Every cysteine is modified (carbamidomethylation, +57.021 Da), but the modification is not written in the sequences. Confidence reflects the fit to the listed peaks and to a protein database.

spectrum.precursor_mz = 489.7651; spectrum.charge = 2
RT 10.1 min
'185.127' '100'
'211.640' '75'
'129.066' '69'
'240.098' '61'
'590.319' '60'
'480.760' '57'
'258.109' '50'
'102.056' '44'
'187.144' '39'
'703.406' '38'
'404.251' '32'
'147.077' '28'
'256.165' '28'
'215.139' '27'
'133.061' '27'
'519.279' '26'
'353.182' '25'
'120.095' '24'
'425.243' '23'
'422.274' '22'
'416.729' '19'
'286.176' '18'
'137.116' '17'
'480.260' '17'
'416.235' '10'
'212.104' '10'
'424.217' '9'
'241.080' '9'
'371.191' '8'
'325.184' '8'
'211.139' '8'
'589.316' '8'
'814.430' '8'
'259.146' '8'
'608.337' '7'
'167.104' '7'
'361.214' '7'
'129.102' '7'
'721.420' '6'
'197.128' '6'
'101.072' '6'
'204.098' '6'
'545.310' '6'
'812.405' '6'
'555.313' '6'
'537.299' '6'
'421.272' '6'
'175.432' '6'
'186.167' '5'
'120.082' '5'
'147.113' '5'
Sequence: EQLADAR[Label:13C(6)15N(4)]R[Label:13C(6)15N(4)], 0.98
Mods: a heavy SILAC label on R7 and a heavy SILAC label on R8
Chemical formula: C26[13C]12H67N7[15N]8O14
Calculated mass: 977.5157 Da
Matched intensity: 45%
Cleavages seen: 6 of 7
Taxon: Homo sapiens
Ion assignments: 101.072 -> imm Q, 102.056 -> a1, 185.127 -> y1, 240.098 -> b2-H2O, 241.080 -> b2-NH3, 258.109 -> b2, 353.182 -> b3-H2O, 361.214 -> y6^2+, 371.191 -> b3, 416.235 -> y7-H2O^2+, 416.729 -> y7-NH3^2+, 422.274 -> y3, 424.217 -> b4-H2O, 425.243 -> y7^2+, 480.760 -> precursor-H2O^2+, 537.299 -> y4, 608.337 -> y5, 703.406 -> y6-H2O, 721.420 -> y6

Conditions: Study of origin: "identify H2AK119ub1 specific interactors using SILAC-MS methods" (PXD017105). Taxon: Homo sapiens. Recorded for this sample: strain: HEK293T; material: nuclear extract pull-down; extract: mononucleosome pull-down, in-gel digest; bait: H2AK119ub1 mononucleosome and unmodified H2A mononucleosome mixed. The proteins had been digested by trypsin. Spectra from Q Exactive, fragmentation method HCD.